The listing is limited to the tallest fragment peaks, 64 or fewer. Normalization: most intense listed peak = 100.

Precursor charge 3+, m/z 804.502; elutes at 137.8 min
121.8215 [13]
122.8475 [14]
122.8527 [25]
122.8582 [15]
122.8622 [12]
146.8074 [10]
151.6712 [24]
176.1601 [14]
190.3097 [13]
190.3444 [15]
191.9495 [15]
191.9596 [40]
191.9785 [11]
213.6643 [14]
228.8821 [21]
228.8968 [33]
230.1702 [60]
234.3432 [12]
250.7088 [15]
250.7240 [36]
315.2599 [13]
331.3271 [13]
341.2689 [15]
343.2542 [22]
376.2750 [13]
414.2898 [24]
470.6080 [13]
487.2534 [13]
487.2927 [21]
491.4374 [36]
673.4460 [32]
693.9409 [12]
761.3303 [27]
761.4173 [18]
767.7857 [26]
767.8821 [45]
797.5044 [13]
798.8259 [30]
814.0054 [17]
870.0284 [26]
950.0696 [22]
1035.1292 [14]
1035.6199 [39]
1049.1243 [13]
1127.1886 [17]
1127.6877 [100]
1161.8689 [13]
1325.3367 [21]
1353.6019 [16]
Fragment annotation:
ion	m/z
intact tag	230.1702
y4	673.4460
precursor-NH3^3	798.8259
b12^2	870.0284
b2	414.2898
b1	343.2542
y13^2	950.0696
y15^2	1035.1292
y1	376.2750
a1	315.2599
b6	797.5044
y8^2	693.9409
Ranking:
#1 [TMT6plex]-IAVGLNLDEIK[TMT6plex]NPVTK[TMT6plex], probability 0.90
Mods: a TMT 6/10/11-plex tag on the N-terminus, a TMT 6/10/11-plex tag on K11 and a TMT 6/10/11-plex tag on K16
Explained intensity: 26%
Organism: Lacticaseibacillus rhamnosus

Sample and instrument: Biological source: Lacticaseibacillus rhamnosus. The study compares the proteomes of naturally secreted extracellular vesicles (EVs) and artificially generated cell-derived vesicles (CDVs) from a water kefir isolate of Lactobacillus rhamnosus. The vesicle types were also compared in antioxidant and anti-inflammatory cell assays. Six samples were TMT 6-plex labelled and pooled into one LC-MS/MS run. Recorded for this sample: strain: BS-Pro-8 (KCTC 15876BP); material: bacterial vesicles (extracellular vesicles and cell-derived vesicles, pooled); method: TMT 6-plex, nano-LC C18, Orbitrap Exploris 480; tmt channels: extracellular vesicles and cell-derived vesicles. Proteins were subjected to digestion with trypsin. Precursor fragmentation: HCD.